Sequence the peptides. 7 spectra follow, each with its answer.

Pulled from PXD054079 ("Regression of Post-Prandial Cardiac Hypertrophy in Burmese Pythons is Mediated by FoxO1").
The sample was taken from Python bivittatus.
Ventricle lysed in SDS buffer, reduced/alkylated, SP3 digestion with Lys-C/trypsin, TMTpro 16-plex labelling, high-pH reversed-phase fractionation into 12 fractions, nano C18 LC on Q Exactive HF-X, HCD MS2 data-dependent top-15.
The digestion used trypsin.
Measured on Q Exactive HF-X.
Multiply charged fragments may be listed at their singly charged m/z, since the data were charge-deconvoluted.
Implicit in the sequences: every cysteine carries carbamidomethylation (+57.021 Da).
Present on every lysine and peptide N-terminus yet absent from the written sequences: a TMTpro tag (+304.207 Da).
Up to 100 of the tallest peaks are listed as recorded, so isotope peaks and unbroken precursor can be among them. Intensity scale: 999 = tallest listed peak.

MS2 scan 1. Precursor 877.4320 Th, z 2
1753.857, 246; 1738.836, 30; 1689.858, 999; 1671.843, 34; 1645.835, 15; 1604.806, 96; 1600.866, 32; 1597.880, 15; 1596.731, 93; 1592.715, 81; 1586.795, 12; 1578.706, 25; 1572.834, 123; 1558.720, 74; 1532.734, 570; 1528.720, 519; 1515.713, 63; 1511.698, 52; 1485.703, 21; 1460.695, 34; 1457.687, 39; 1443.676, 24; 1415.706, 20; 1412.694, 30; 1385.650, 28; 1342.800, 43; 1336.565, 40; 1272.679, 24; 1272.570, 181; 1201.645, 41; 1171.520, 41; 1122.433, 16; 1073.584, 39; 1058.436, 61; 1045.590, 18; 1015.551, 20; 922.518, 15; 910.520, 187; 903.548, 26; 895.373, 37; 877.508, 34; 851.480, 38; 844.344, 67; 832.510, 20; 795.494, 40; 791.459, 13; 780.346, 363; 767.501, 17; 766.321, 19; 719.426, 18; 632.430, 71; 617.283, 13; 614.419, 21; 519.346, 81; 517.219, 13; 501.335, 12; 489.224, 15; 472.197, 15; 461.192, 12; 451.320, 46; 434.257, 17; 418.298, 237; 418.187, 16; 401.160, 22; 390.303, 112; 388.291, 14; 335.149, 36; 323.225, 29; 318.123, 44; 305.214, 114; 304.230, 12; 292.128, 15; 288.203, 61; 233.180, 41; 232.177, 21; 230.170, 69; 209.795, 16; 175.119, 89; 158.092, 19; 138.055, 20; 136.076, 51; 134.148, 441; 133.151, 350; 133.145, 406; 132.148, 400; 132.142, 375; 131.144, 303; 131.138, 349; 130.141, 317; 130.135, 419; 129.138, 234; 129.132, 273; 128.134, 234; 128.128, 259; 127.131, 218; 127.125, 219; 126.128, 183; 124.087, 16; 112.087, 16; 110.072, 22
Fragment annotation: 112.087 = imm. R-NH3, 126.128 = tag reporter, 127.125 = tag reporter, 127.131 = tag reporter, 128.128 = tag reporter, 128.134 = tag reporter, 129.132 = tag reporter, 129.138 = tag reporter, 130.135 = tag reporter, 130.141 = tag reporter, 131.138 = tag reporter, 131.144 = tag reporter, 132.142 = tag reporter, 132.148 = tag reporter, 133.145 = tag reporter, 133.151 = tag reporter, 134.148 = tag reporter, 136.076 = imm. Y, 158.092 = y1-NH3, 175.119 = y1, 305.214 = whole tag, 318.123 = y2-NH3, 335.149 = y2, 390.303 = a1, 418.187 = y3-CH4SO, 418.298 = b1, 489.224 = y4-CH4SO, 501.335 = b2-H2O, 519.346 = b2, 614.419 = b3-H2O, 617.283 = y5-CH4SO, 632.430 = b3, 767.501 = a4, 780.346 = y6-CH4SO, 795.494 = b4, 844.344 = y6, 895.373 = y7-CH4SO, 910.520 = b5, 1045.590 = a6, 1058.436 = y8-CH4SO, 1073.584 = b6, 1122.433 = y8, 1171.520 = y9-CH4SO, 1201.645 = b7, 1272.570 = y10-CH4SO, 1272.679 = b8, 1336.565 = y10, 1753.857 = p
Putative peptide: ITLYDYQAM[+15.9949]CR - 0.99
Molecular formula: C70[13C]7H121N17[15N]2O23S2 | Calculated mass: 1752.8500 Da | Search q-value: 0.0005

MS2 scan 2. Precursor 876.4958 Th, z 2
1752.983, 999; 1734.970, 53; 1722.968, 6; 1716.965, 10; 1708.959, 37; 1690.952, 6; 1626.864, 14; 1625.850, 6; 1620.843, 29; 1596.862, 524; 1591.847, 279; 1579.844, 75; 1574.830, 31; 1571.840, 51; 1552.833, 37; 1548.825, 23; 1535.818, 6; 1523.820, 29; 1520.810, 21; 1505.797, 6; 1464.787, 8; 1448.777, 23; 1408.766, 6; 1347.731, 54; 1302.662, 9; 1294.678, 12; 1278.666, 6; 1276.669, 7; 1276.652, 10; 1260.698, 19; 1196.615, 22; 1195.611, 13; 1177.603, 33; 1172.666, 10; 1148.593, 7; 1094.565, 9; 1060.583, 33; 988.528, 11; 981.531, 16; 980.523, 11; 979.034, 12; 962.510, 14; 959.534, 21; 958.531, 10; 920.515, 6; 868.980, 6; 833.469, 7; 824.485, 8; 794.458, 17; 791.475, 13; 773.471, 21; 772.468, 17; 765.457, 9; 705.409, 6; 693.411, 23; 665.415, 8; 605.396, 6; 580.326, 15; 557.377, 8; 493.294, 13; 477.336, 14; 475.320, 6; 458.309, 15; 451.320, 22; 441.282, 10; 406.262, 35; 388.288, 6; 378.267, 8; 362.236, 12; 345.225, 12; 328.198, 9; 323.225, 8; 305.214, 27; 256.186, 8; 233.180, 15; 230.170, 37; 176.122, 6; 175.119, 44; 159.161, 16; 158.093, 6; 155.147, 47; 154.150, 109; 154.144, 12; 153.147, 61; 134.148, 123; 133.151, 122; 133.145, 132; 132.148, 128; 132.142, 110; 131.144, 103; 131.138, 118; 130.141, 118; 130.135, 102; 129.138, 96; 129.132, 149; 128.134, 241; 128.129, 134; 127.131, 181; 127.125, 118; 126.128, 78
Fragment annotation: 126.128 = tag reporter, 127.125 = tag reporter, 127.131 = tag reporter, 128.129 = tag reporter, 128.134 = tag reporter, 129.132 = tag reporter, 129.138 = tag reporter, 130.135 = tag reporter, 130.141 = tag reporter, 131.138 = tag reporter, 131.144 = tag reporter, 132.142 = tag reporter, 132.148 = tag reporter, 133.145 = tag reporter, 133.151 = tag reporter, 134.148 = tag reporter, 158.093 = y1-NH3, 175.119 = y1, 176.122 = y1 M+1, 305.214 = whole tag, 328.198 = y3-NH3, 345.225 = y3, 378.267 = a1, 406.262 = b1, 441.282 = y4-NH3, 458.309 = y4, 493.294 = b2, 557.377 = y5, 580.326 = b3, 665.415 = a4, 693.411 = b4, 772.468 = y7, 794.458 = b5, 833.469 = b6-H2O, 958.531 = y9, 962.510 = b7-H2O, 980.523 = b7, 1094.565 = b8, 1172.666 = y11, 1177.603 = b9-H2O, 1195.611 = b9, 1276.669 = b10-H2O, 1294.678 = b10, 1464.787 = b12
Putative peptide: TSSLTGENTVLGIR - 0.90
Molecular formula: C68[13C]7H131N19[15N]2O26 | Calculated mass: 1750.9750 Da | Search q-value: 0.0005

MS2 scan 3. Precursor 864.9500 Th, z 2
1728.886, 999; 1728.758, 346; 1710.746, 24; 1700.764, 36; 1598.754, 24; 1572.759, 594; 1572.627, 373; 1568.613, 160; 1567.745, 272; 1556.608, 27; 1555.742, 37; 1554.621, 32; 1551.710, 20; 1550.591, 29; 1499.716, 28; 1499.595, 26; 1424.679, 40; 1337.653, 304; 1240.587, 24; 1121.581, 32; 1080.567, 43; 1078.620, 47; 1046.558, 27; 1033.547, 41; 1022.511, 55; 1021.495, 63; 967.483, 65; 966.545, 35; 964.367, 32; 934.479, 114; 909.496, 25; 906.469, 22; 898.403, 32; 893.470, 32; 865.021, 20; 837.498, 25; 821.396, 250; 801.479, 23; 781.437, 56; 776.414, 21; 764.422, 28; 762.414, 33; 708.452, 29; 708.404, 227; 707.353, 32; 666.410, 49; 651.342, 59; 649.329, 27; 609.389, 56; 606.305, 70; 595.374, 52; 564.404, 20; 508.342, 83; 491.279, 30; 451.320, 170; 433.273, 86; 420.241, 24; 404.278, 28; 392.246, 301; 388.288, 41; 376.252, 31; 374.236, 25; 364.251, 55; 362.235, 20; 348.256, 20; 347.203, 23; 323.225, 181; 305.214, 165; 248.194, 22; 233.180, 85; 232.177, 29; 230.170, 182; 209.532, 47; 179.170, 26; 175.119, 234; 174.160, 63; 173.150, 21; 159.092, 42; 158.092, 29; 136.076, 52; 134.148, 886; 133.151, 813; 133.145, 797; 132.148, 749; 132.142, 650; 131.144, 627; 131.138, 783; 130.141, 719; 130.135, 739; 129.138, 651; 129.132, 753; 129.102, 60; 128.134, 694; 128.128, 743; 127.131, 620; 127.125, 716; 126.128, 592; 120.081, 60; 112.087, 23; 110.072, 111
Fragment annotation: 112.087 = imm. R-NH3, 120.081 = imm. F, 126.128 = tag reporter, 127.125 = tag reporter, 127.131 = tag reporter, 128.128 = tag reporter, 128.134 = tag reporter, 129.132 = tag reporter, 129.138 = tag reporter, 130.135 = tag reporter, 130.141 = tag reporter, 131.138 = tag reporter, 131.144 = tag reporter, 132.142 = tag reporter, 132.148 = tag reporter, 133.145 = tag reporter, 133.151 = tag reporter, 134.148 = tag reporter, 158.092 = y1-NH3, 175.119 = y1, 305.214 = whole tag, 347.203 = y3, 364.251 = a1, 392.246 = b1, 649.329 = b3, 708.404 = y6, 762.414 = b4, 906.469 = b6, 967.483 = y9, 1021.495 = b7, 1080.567 = y10, 1337.653 = y12, 1728.886 = p
Putative peptide: SPCLGSDLTFATR - 0.99
Molecular formula: C68[13C]7H122N18[15N]2O24S | Calculated mass: 1727.8837 Da | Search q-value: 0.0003

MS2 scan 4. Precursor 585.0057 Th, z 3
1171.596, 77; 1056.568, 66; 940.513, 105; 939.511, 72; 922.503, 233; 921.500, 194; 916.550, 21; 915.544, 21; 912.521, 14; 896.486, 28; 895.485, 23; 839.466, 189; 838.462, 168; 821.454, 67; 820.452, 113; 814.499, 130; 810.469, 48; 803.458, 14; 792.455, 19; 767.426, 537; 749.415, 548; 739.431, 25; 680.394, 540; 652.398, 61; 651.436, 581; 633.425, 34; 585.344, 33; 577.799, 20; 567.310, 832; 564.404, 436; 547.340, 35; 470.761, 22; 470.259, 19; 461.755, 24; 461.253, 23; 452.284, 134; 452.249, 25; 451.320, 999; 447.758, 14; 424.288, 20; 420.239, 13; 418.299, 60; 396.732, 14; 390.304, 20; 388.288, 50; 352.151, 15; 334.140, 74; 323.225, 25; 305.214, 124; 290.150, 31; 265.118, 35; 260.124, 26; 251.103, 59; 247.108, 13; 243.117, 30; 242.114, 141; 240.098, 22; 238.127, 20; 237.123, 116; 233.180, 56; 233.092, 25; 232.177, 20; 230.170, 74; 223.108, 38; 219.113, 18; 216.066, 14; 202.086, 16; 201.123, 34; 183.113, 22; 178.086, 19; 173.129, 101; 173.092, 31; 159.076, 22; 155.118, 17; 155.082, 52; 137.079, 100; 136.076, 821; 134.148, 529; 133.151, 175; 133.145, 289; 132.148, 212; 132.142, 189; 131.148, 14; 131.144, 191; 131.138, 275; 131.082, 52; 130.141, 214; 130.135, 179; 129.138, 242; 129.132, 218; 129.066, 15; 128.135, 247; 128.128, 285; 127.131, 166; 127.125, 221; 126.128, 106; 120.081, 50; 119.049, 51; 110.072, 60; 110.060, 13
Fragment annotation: 120.081 = imm. F, 126.128 = tag reporter, 127.125 = tag reporter, 127.131 = tag reporter, 128.128 = tag reporter, 128.135 = tag reporter, 129.132 = tag reporter, 129.138 = tag reporter, 130.135 = tag reporter, 130.141 = tag reporter, 131.082 = internal SA-CO, 131.138 = tag reporter, 131.144 = tag reporter, 131.148 = tag reporter, 132.142 = tag reporter, 132.148 = tag reporter, 133.145 = tag reporter, 133.151 = tag reporter, 134.148 = tag reporter, 136.076 = imm. Y, 137.079 = imm. Y M+1, 155.082 = internal AT-H2O, 159.076 = internal SA, 173.092 = internal AT, 173.129 = internal IS-CO, 183.113 = internal IS-H2O, 201.123 = internal IS, 223.108 = internal YS-CO, 233.092 = internal YS-H2O, 237.123 = internal TY-CO, 238.127 = internal TY-CO M+1, 242.114 = internal SAT-H2O, 243.117 = internal SAT-H2O M+1, 247.108 = internal TY-H2O, 251.103 = internal YS, 260.124 = internal SAT, 265.118 = internal TY, 305.214 = whole tag, 334.140 = internal TYS-H2O, 352.151 = internal TYS, 424.288 = a1, 451.320 = y1, 452.284 = b1, 564.404 = y2, 567.310 = b2, 633.425 = y3-H2O, 651.436 = y3, 652.398 = a3, 680.394 = b3, 739.431 = a4, 749.415 = b4-H2O, 767.426 = b4, 810.469 = a5, 814.499 = y4, 820.452 = b5-H2O, 821.454 = b5-H2O M+1, 838.462 = b5, 915.544 = y5, 916.550 = y5 M+1, 921.500 = b6-H2O, 939.511 = b6, 1171.596 = b8-H2O
Putative peptide: FDISATYSLK - 0.99
Molecular formula: C69[13C]14H131N13[15N]4O23 | Calculated mass: 1751.9955 Da | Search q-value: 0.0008

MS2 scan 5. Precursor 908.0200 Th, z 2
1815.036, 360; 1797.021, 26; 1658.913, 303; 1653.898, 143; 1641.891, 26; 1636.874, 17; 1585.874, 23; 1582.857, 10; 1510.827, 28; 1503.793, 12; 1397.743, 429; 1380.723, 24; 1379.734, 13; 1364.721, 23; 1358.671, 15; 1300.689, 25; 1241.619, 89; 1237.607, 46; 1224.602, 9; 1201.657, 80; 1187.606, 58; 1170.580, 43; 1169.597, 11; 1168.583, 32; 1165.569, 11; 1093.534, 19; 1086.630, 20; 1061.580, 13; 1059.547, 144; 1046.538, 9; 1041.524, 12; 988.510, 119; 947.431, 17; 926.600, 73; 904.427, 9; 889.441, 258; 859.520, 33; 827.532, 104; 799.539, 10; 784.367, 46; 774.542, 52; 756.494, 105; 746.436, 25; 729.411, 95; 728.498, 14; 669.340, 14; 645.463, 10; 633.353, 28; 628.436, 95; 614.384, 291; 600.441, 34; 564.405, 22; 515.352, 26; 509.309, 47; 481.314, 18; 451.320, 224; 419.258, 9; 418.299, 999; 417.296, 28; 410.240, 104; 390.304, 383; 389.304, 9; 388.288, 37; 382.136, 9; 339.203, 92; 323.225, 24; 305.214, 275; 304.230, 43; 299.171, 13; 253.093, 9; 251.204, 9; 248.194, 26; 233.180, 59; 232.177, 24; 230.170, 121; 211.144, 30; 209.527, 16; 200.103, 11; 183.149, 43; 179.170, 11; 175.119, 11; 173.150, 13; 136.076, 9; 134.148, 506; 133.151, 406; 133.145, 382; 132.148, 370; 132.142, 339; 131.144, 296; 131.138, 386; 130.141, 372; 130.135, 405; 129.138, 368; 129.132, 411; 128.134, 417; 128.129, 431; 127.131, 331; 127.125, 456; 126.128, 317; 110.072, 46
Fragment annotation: 126.128 = tag reporter, 127.125 = tag reporter, 127.131 = tag reporter, 128.129 = tag reporter, 128.134 = tag reporter, 129.132 = tag reporter, 129.138 = tag reporter, 130.135 = tag reporter, 130.141 = tag reporter, 131.138 = tag reporter, 131.144 = tag reporter, 132.142 = tag reporter, 132.148 = tag reporter, 133.145 = tag reporter, 133.151 = tag reporter, 134.148 = tag reporter, 136.076 = imm. Y, 183.149 = internal PL-CO, 200.103 = internal QA, 211.144 = internal PL, 299.171 = internal QAV, 305.214 = whole tag, 339.203 = internal PLQ, 390.304 = a1, 410.240 = internal PLQA, 418.299 = b1, 451.320 = y1, 509.309 = internal PLQAV, 515.352 = b2, 600.441 = a3, 614.384 = y2, 628.436 = b3, 669.340 = internal PLQAVC, 728.498 = a4, 729.411 = y3, 756.494 = b4, 799.539 = a5, 827.532 = b5, 889.441 = y4, 926.600 = b6, 988.510 = y5, 1059.547 = y6, 1086.630 = b7, 1170.580 = y7-NH3, 1187.606 = y7, 1201.657 = b8, 1300.689 = y8, 1364.721 = b9, 1379.734 = y9-H2O, 1380.723 = y9-NH3, 1397.743 = y9, 1815.036 = p
Putative peptide: LPLQAVCDYK - 0.99
Molecular formula: C70[13C]14H137N15[15N]4O22S | Calculated mass: 1814.0257 Da | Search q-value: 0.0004

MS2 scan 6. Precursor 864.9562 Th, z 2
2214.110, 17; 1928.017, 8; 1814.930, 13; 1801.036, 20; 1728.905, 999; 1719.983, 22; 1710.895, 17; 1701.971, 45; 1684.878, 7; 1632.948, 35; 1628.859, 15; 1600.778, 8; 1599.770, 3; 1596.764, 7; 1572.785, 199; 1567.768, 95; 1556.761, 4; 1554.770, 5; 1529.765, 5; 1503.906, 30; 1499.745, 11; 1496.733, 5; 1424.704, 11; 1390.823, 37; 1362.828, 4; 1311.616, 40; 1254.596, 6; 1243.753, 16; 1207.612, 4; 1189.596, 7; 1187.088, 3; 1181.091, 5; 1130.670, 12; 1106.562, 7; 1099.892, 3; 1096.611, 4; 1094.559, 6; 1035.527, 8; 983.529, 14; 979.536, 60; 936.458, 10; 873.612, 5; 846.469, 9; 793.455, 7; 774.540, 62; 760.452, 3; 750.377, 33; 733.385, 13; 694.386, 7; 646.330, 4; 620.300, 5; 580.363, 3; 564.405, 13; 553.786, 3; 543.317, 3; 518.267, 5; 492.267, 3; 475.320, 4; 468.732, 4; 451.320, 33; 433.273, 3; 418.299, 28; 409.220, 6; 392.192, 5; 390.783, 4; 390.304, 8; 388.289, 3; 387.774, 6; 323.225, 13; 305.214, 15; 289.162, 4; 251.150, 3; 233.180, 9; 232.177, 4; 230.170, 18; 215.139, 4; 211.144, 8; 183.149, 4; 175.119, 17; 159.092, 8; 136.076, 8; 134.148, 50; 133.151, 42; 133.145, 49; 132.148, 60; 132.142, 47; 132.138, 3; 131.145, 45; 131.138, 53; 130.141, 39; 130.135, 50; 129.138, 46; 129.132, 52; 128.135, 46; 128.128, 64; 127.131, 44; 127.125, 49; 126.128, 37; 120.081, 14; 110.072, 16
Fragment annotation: 120.081 = imm. F, 126.128 = tag reporter, 127.125 = tag reporter, 127.131 = tag reporter, 128.128 = tag reporter, 128.135 = tag reporter, 129.132 = tag reporter, 129.138 = tag reporter, 130.135 = tag reporter, 130.141 = tag reporter, 131.138 = tag reporter, 131.145 = tag reporter, 132.138 = tag reporter, 132.142 = tag reporter, 132.148 = tag reporter, 133.145 = tag reporter, 133.151 = tag reporter, 134.148 = tag reporter, 159.092 = imm. W, 175.119 = y1, 305.214 = whole tag, 390.304 = a1, 392.192 = y3-NH3, 409.220 = y3, 418.299 = b1, 475.320 = b2, 694.386 = y6, 750.377 = b4, 793.455 = y7, 936.458 = b5, 979.536 = y8, 1035.527 = b6, 1094.559 = y9, 1106.562 = b7, 1189.596 = b8-H2O, 1207.612 = b8, 1254.596 = y10, 1311.616 = y11, 1728.905 = p
Putative peptide: LGCDWVATIFSR - 0.90
Molecular formula: C72[13C]7H122N18[15N]2O21S | Calculated mass: 1727.8990 Da | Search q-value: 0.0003

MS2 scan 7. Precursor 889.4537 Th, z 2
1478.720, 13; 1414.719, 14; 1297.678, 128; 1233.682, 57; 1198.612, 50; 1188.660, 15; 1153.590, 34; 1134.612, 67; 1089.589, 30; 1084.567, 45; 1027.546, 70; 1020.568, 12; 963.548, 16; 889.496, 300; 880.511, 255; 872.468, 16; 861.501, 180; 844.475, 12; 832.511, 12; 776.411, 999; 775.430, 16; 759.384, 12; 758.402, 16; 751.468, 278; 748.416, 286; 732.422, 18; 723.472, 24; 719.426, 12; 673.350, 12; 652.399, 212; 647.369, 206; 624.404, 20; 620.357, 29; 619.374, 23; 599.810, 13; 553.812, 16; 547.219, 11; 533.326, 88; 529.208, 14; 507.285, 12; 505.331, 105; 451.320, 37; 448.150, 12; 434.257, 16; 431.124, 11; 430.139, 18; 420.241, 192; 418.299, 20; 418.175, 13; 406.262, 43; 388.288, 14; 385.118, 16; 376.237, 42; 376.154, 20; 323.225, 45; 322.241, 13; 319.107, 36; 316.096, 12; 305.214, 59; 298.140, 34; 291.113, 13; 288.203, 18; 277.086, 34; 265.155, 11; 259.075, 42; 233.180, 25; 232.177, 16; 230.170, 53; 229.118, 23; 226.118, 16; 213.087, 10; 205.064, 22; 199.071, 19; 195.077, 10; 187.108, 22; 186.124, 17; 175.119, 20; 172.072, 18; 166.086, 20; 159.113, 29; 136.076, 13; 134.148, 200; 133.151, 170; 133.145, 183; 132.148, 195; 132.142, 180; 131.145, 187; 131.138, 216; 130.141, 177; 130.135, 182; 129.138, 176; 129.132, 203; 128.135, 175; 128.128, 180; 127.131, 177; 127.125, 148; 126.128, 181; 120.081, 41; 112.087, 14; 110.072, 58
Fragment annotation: 120.081 = imm. F, 126.128 = tag reporter, 127.125 = tag reporter, 127.131 = tag reporter, 128.128 = tag reporter, 128.135 = tag reporter, 129.132 = tag reporter, 129.138 = tag reporter, 130.135 = tag reporter, 130.141 = tag reporter, 131.138 = tag reporter, 131.145 = tag reporter, 132.142 = tag reporter, 132.148 = tag reporter, 133.145 = tag reporter, 133.151 = tag reporter, 134.148 = tag reporter, 166.086 = y1, 265.155 = y2, 305.214 = whole tag, 319.107 = internal M[+15.9949]GN, 376.154 = internal VEM[+15.9949], 406.262 = b1, 418.175 = internal M[+15.9949]GNV, 448.150 = internal EM[+15.9949]GN, 505.331 = b2, 624.404 = a3, 652.399 = b3, 723.472 = a4, 751.468 = b4, 880.511 = b5, 963.548 = b6-CH4SO, 1020.568 = b7-CH4SO, 1027.546 = b6, 1084.567 = b7, 1134.612 = b8-CH4SO, 1198.612 = b8, 1233.682 = b9-CH4SO, 1297.678 = b9
Putative peptide: TVFVEM[+15.9949]GNVESVF - 0.99
Molecular formula: C74[13C]7H125N15[15N]2O25S | Calculated mass: 1776.8929 Da | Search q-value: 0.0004